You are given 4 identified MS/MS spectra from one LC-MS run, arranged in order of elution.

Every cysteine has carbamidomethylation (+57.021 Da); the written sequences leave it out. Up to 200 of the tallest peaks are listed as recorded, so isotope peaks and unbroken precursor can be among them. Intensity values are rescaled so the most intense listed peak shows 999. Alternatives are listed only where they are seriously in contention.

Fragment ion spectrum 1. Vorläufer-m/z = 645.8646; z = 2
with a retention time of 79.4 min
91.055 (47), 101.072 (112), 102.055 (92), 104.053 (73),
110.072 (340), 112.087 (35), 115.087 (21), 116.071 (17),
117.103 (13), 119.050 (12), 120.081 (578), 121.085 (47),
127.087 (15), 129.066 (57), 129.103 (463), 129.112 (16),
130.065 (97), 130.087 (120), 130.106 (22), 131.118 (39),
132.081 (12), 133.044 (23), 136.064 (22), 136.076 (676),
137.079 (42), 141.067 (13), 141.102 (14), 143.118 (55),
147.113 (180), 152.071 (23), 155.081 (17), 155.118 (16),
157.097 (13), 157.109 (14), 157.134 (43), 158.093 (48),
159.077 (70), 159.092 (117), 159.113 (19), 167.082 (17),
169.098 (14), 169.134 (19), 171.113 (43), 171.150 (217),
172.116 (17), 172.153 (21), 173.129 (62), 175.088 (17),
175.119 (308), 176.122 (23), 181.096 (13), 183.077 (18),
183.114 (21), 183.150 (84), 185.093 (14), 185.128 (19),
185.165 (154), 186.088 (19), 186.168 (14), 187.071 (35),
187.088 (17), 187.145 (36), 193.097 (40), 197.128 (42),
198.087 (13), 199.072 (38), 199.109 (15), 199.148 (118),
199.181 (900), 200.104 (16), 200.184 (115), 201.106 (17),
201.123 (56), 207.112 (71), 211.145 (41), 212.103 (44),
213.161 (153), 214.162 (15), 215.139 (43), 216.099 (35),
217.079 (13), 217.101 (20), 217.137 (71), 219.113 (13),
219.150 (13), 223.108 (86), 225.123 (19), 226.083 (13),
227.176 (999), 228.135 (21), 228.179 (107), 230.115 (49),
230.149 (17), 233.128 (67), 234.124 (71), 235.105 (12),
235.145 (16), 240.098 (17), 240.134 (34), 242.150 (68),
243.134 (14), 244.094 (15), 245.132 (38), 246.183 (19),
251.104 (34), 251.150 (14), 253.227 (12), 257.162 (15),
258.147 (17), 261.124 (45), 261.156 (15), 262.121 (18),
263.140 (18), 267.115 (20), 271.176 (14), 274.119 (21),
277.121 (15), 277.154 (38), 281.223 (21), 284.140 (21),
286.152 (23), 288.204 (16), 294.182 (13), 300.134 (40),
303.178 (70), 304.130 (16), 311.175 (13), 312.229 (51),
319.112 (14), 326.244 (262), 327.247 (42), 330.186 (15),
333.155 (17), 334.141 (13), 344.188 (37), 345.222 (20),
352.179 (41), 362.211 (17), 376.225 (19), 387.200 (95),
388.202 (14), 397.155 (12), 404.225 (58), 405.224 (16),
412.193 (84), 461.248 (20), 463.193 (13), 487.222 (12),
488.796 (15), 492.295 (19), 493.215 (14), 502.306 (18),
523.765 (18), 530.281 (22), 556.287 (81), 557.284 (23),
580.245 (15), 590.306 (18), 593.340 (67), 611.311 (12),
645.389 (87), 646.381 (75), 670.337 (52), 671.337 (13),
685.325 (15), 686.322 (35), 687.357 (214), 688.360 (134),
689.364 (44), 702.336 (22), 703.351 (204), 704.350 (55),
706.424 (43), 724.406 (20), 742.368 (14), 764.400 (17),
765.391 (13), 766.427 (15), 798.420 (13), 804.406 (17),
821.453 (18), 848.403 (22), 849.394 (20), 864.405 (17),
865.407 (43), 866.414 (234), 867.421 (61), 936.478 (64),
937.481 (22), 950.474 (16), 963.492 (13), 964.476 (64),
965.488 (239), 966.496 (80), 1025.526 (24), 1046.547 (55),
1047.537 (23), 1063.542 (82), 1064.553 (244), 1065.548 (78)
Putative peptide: LLQDDITFGLR (confidence 99%)
Interpreted peaks:
175.119 → y_1
288.204 → y_2
345.222 → y_3
492.295 → y_4
593.340 → y_5
706.424 → y_6
821.453 → y_7
936.478 → y_8
227.176 → b_2
157.109 → y_1-H2O
158.093 → y_1-NH3
271.176 → y_2-NH3
523.765 → y_9-H2O(2+)
199.181 → a_2
101.072 → imm Q
112.087 → imm R-NH3
120.081 → imm F
129.112 → imm R
121.085 → imm F+i
176.122 → y_1+i
200.184 → a_2+i
228.179 → b_2+i
937.481 → y_8+i

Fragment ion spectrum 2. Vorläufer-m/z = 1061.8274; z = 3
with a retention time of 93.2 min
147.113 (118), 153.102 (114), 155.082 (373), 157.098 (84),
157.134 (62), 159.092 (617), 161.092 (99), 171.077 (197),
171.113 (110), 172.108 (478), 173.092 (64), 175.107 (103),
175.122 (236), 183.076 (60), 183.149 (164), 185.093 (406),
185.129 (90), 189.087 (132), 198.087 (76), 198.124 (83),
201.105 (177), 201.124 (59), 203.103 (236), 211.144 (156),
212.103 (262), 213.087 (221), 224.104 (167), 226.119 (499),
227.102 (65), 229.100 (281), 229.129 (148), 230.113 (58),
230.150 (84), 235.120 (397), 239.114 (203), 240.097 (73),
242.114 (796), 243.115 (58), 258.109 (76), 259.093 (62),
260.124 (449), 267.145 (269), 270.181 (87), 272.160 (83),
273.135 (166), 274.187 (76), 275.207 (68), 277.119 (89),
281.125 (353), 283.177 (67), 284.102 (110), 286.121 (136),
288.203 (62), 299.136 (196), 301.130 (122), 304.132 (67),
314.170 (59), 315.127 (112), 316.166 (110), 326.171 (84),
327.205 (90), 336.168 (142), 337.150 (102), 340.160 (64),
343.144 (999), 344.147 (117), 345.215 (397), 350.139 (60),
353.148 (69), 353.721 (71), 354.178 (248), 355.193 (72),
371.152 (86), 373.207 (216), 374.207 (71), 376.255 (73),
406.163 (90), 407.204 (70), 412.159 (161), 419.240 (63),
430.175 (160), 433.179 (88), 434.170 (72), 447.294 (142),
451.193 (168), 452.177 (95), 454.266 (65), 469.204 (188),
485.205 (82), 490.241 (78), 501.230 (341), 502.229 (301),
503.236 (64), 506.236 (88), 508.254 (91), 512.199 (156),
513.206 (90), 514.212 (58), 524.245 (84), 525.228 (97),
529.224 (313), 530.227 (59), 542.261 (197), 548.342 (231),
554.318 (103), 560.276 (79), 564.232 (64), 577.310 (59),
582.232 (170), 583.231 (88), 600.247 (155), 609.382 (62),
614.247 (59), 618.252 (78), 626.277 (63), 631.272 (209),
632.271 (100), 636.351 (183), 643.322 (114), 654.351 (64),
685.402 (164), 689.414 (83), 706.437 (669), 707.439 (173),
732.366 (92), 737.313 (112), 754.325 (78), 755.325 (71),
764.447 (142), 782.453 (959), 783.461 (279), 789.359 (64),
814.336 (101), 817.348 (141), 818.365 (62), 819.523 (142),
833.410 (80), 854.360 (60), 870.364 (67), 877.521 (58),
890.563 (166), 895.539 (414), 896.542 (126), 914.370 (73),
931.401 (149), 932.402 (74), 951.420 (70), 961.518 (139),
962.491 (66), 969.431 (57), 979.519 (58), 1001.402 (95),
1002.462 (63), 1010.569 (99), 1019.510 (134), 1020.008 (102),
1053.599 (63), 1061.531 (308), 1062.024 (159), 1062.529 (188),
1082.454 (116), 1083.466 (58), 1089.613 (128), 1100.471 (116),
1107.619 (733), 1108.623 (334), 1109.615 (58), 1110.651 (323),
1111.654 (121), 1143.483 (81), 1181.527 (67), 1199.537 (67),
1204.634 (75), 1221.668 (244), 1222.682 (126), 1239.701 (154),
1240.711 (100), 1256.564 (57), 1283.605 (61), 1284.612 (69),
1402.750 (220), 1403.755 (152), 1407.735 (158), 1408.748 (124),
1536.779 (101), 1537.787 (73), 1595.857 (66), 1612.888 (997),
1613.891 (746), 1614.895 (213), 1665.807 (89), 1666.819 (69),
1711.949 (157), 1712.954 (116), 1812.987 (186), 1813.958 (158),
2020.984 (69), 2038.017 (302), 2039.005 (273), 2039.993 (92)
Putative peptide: STSGPGMPMNWPQFEEWNPDLPHTATKK (confidence 99%)
Interpreted peaks:
147.113 → y_1
275.207 → y_2
376.255 → y_3
447.294 → y_4
548.342 → y_5
685.402 → y_6
782.453 → y_7
895.539 → y_8
1010.569 → y_9
1107.619 → y_10
554.318 → y_10(2+)
1221.668 → y_11
1407.735 → y_12
1536.779 → y_13
1665.807 → y_14
833.410 → y_14(2+)
2038.017 → y_17
1019.510 → y_17(2+)
1283.605 → y_21(2+)
189.087 → b_2
618.252 → b_7
764.447 → y_7-H2O
877.521 → y_8-H2O
1089.613 → y_10-H2O
1204.634 → y_11-NH3
2020.984 → y_17-NH3
171.077 → b_2-H2O
258.109 → b_3-H2O
315.127 → b_4-H2O
469.204 → b_6-H2O
600.247 → b_7-H2O
161.092 → a_2
212.103 → internal GPG
224.104 → internal SGP-H2O
242.114 → internal SGP
286.121 → internal PGM
299.136 → internal SGPG
326.171 → internal PDL
336.168 → internal PHT
343.144 → internal PMN
406.163 → internal FEE
407.204 → internal PHTA
412.159 → internal EWN-H2O
430.175 → internal EWN
502.229 → internal PQFE
508.254 → internal PHTAT
529.224 → internal PMNW
626.277 → internal PMNWP
631.272 → internal PQFEE
636.351 → internal PHTATK
817.348 → internal PQFEEW
159.092 → imm W
243.115 → internal SGP+i
344.147 → internal PMN+i
503.236 → internal PQFE+i
530.227 → internal PMNW+i
632.271 → internal PQFEE+i
783.461 → y_7+i
896.542 → y_8+i
1020.008 → y_17(2+)+i
1108.623 → y_10+i
1222.682 → y_11+i
1408.748 → y_12+i
1537.787 → y_13+i
1666.819 → y_14+i
2039.005 → y_17+i
2039.993 → y_17+2i
Probably mixed in: TTGIVMDSGDGVTHTVPIYEGYALPHAILR [z=3] - b_2 203.103, b_3 260.124, y_2 288.203, b_4 373.207, y_5 609.382, y_6 706.437, y_7 819.523, y_8 890.563, y_10 1110.651, y_12 1402.750, y_14 1612.888, y_15 1711.949

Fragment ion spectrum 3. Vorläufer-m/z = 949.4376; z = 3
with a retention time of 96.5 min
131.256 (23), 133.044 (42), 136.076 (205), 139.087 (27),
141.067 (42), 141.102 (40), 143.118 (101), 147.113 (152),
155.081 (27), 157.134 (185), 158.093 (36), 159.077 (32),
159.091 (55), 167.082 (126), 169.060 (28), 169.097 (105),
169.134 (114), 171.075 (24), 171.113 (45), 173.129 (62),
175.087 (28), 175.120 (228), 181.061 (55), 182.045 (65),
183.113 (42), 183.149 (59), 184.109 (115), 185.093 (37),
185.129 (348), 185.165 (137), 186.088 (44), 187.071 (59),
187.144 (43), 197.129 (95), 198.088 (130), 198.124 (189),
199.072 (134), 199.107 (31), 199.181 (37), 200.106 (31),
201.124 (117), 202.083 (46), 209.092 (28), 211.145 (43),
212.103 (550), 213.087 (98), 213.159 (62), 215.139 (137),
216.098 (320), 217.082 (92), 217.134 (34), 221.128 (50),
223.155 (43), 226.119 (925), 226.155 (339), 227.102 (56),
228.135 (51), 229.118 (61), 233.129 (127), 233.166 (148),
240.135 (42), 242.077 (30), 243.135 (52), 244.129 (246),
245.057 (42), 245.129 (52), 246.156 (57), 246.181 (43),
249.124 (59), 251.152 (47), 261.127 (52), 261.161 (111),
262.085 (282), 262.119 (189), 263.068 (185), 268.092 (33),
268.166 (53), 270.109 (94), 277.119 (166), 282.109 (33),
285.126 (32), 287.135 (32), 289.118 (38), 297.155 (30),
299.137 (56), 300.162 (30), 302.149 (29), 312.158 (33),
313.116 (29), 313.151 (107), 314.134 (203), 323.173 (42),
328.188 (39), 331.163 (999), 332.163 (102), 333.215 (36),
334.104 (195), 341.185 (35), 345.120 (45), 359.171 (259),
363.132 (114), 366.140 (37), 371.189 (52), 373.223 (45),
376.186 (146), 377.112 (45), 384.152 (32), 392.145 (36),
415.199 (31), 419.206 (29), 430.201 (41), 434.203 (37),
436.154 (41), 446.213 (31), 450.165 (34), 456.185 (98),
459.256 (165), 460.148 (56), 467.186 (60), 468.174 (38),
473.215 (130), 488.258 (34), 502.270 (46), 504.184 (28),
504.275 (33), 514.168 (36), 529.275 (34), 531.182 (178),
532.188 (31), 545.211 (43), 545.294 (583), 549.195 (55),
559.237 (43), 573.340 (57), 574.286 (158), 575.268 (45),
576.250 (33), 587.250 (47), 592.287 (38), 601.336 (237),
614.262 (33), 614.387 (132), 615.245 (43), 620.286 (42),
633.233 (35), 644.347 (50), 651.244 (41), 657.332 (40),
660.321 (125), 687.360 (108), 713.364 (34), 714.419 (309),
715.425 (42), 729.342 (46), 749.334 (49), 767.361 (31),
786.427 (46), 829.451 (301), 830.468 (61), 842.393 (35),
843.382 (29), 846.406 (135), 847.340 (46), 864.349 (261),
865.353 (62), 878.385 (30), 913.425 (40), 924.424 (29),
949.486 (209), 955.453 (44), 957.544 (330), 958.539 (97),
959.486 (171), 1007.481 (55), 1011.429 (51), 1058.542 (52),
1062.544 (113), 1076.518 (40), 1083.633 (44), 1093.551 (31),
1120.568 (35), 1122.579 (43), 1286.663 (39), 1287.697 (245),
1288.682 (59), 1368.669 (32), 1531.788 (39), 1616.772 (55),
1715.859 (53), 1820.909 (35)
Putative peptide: ADM(ox)NTFPNFNFEDPKFEVIDKPQS (confidence 90%)
Interpreted peaks:
331.163 → y_3
459.256 → y_4
574.286 → y_5
687.360 → y_6
786.427 → y_7
1062.544 → y_9
1287.697 → y_11
644.347 → y_11(2+)
1531.788 → y_13
187.071 → b_2
334.104 → b_3
549.195 → b_5
216.098 → y_2-H2O
217.082 → y_2-NH3
313.151 → y_3-H2O
314.134 → y_3-NH3
221.128 → y_4-H2O(2+)
169.060 → b_2-H2O
270.109 → b_3-CH4SO
384.152 → b_4-CH4SO
531.182 → b_5-H2O
159.077 → a_2
328.188 → internal VID
345.120 → internal M(ox)NT-H2O
359.171 → internal FPN
363.132 → internal M(ox)NT
373.223 → internal PKF
376.186 → internal FEV
377.112 → internal DM(ox)N
392.145 → internal FED
473.215 → internal PNFN
601.336 → internal PKFEV
714.419 → internal PKFEVI
332.163 → y_3+i
532.188 → b_5-H2O+i
715.425 → internal PKFEVI+i

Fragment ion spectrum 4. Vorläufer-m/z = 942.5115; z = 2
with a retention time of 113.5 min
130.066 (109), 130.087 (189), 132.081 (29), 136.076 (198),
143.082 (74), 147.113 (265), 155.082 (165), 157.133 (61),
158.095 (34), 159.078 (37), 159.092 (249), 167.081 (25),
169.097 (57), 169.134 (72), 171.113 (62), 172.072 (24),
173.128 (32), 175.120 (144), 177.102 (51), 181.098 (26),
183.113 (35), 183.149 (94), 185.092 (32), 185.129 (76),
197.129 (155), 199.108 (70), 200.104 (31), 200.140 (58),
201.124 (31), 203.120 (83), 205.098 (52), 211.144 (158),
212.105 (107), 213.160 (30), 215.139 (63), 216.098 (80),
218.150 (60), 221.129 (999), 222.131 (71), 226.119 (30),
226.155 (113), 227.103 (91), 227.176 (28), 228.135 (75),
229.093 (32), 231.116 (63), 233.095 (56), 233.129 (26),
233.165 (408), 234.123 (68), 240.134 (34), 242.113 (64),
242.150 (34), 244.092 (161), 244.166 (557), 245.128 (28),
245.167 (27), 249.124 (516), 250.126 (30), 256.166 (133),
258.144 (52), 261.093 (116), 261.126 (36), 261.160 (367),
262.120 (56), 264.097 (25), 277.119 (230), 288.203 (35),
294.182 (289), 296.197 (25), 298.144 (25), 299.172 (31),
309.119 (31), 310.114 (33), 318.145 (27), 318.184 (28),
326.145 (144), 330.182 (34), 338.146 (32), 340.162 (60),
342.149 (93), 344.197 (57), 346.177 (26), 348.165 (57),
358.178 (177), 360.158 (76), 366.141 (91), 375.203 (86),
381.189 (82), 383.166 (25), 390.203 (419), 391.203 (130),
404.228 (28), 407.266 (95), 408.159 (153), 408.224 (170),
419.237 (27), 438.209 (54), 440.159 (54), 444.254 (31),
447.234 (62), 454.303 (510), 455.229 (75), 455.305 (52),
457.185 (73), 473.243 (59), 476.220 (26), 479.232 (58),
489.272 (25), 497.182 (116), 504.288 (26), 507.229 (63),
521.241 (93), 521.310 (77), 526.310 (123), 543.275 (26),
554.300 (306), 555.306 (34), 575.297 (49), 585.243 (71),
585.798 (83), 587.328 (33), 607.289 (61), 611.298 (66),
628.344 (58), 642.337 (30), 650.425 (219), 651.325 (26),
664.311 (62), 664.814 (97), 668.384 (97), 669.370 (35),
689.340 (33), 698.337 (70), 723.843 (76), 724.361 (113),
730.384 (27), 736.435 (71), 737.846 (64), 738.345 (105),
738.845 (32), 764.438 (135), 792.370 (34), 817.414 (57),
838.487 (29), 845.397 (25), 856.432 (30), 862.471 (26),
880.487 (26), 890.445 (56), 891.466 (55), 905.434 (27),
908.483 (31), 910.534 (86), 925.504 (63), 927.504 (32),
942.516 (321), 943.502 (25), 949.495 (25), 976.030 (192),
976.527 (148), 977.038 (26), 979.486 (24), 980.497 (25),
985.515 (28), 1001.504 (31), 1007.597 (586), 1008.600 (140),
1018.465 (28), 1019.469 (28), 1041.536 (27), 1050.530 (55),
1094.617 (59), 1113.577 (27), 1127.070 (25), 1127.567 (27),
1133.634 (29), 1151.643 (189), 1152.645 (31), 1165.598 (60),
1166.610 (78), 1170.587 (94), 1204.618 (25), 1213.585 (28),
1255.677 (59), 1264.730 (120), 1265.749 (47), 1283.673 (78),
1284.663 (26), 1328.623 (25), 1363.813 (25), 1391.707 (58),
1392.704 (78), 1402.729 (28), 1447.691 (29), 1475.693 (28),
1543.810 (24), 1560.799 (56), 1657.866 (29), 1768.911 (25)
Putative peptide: LFEMVLGSPPYPVPLPK (confidence 99%)
Interpreted peaks:
147.113 → y_1
244.166 → y_2
454.303 → y_4
650.425 → y_6
910.534 → y_8
1007.597 → y_9
1094.617 → y_10
1151.643 → y_11
1264.730 → y_12
1363.813 → y_13
261.160 → b_2
390.203 → b_3
521.241 → b_4
130.087 → y_1-NH3
226.155 → y_2-H2O
1133.634 → y_11-H2O
233.165 → a_2
942.516 → precursor(2+)
240.134 → internal LGS-H2O
242.113 → internal GSP
258.144 → internal LGS
294.182 → internal PVP
342.149 → internal EMV-H2O
358.178 → internal PPY
360.158 → internal EMV
407.266 → internal PVPL
408.159 → internal FEM
455.229 → internal PPYP
473.243 → internal EMVL
507.229 → internal FEMV
554.300 → internal PPYPV
136.076 → imm Y
245.167 → y_2+i
391.203 → b_3+i
455.305 → y_4+i
555.306 → internal PPYPV+i
1008.600 → y_9+i
1152.645 → y_11+i

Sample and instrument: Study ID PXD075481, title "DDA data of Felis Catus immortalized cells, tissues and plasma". The sample under study is from Felis catus. Resource study building a PeptideAtlas of the domestic cat proteome from immortalized feline cell lines, several tissues and serum using DDA proteomics. Tissues come from a single healthy cat, acquired as technical replicate runs; the aim is identification coverage, not comparison between groups. Recorded for this sample: material: brain tissue; health: healthy. Digested with trypsin. Setup: Q Exactive HF, HCD.